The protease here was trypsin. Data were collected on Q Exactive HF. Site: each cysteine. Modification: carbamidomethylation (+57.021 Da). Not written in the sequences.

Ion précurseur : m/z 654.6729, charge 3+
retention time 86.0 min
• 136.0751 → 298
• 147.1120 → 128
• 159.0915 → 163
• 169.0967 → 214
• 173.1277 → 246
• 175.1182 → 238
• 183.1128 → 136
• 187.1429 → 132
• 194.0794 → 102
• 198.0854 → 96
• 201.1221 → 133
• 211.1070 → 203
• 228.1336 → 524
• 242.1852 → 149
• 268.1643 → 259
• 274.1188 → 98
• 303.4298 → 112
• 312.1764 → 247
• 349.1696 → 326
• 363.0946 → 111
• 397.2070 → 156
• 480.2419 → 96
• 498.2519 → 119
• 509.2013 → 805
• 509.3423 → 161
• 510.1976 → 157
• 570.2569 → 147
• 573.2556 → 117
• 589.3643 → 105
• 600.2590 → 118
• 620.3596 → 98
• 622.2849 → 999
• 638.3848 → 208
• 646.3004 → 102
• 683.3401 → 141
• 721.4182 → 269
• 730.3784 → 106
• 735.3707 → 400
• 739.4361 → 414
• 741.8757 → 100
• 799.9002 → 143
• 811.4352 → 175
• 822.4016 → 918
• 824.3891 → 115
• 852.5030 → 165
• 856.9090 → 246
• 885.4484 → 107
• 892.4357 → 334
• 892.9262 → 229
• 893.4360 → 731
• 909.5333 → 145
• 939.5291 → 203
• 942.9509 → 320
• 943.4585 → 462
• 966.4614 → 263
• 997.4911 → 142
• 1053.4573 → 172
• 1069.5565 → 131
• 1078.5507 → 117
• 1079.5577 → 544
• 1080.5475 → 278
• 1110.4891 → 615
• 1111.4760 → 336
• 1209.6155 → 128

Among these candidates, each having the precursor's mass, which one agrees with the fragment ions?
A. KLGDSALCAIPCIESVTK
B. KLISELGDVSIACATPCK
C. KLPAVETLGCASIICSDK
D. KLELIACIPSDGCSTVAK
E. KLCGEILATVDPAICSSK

Chosen: C (KLPAVETLGCASIICSDK). The matched b and y ions number 2 for A, 2 for B, 15 for C, 2 for D and 2 for E.

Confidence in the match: secure
Fragment ions: 147.1120 [y1+], 169.0967 [internal-PA], 173.1277 [internal-SI-CO], 183.1128 [internal-SI-H2O], 201.1221 [internal-SI], 242.1852 [b2+], 268.1643 [internal-PAV], 274.1188 [internal-IC], 349.1696 [y3+], 363.0946 [internal-CSD], 397.2070 [internal-PAVE], 498.2519 [internal-PAVET], 509.2013 [y4+], 509.3423 [b5+], 622.2849 [y5+], 638.3848 [b6+], 721.4182 [b7-H2O+], 735.3707 [y6+], 739.4361 [b7+], 822.4016 [y7+], 893.4360 [y8+], 909.5333 [b9+], 1053.4573 [y9+], 1069.5565 [b10+], 1110.4891 [y10+], 1209.6155 [b12-H2O+]